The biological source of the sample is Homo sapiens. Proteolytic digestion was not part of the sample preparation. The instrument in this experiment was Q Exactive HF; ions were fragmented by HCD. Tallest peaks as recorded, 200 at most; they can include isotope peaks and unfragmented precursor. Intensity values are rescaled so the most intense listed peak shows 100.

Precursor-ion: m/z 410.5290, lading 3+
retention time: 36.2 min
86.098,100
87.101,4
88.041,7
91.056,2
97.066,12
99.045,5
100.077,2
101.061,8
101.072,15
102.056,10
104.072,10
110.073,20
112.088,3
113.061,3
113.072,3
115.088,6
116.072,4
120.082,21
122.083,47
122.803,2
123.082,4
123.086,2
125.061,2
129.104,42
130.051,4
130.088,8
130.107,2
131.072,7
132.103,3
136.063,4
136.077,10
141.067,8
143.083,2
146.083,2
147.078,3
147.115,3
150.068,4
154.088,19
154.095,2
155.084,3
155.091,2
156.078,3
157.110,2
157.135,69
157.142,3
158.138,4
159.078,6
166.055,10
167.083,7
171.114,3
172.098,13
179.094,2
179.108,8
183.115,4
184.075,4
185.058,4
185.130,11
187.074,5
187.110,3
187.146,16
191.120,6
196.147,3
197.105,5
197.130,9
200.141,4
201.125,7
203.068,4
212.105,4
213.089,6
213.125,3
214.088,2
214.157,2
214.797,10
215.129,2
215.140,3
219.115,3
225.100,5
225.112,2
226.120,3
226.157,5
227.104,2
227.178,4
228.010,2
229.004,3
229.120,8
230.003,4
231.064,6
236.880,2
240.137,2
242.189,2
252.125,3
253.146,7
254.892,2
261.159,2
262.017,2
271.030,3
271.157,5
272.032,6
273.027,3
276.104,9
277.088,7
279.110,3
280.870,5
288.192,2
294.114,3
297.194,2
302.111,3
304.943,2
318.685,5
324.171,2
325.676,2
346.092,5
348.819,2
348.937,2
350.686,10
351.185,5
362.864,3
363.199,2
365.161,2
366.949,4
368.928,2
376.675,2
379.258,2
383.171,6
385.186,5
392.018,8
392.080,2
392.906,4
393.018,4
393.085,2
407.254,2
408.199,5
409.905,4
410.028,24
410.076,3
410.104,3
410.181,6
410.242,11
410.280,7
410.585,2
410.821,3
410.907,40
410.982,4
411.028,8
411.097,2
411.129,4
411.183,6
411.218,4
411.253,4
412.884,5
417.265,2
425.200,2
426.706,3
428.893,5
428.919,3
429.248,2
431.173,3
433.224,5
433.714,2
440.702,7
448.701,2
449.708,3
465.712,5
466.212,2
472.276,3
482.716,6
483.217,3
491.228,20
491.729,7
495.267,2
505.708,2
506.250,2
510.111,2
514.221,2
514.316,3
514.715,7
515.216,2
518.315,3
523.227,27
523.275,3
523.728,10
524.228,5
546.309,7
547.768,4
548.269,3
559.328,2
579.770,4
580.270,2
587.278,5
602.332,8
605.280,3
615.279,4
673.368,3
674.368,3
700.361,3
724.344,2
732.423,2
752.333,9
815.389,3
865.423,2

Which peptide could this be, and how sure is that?
ALDDDIRHQM[+15.9949]
Match probability: 99%
Not ruled out: nothing close

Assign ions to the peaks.
86.098 -> Imm-L/I, 157.135 -> a2, 523.227 -> y8²⁺, 110.073 -> Imm-H, 491.228 -> y8-CH4SO²⁺, 101.072 -> Imm-Q, 185.130 -> b2, 523.728 -> y8²⁺ isotope, 350.686 -> y5²⁺, 102.056 -> y1-CH4SO, 166.055 -> y1, 276.104 -> y2-H2O, 88.041 -> Imm-D, 514.715 -> y8-NH3²⁺, 491.729 -> y8-CH4SO²⁺ isotope, 277.088 -> y2-NH3, 524.228 -> y8²⁺ 2nd isotope, 318.685 -> y5-CH4SO²⁺, 346.092 -> internal DDD, 465.712 -> y7²⁺, 351.185 -> y5²⁺ isotope, 408.199 -> y6²⁺, 587.278 -> y4, 579.770 -> y9²⁺, 87.101 -> Imm-L/I isotope, 158.138 -> a2 isotope, 547.768 -> y9-CH4SO²⁺, 700.361 -> y5, 548.269 -> y9-CH4SO²⁺ isotope, 431.173 -> y3, 815.389 -> y6, 294.114 -> y2, 523.275 -> y4-CH4SO, 112.088 -> Imm-R-NH3, 514.221 -> y8-H2O²⁺, 407.254 -> internal IRH, 466.212 -> y7²⁺ isotope, 580.270 -> y9²⁺ isotope, 515.216 -> y8-NH3²⁺ isotope, 433.714 -> y7-CH4SO²⁺

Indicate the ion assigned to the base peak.
That's Imm-L/I at m/z 86.098, in other words the immonium ion of leucine or isoleucine.

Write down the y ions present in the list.
y1, y2, y3, y4, y5, y6, y7, y8 and y9.

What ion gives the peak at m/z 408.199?
m/z 408.199 is assigned as y6²⁺, that is, the last 6 residues (DIRHQM), charge 2+.

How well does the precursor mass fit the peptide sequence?
Calculated m/z: 410.5242; error: +11.8 ppm.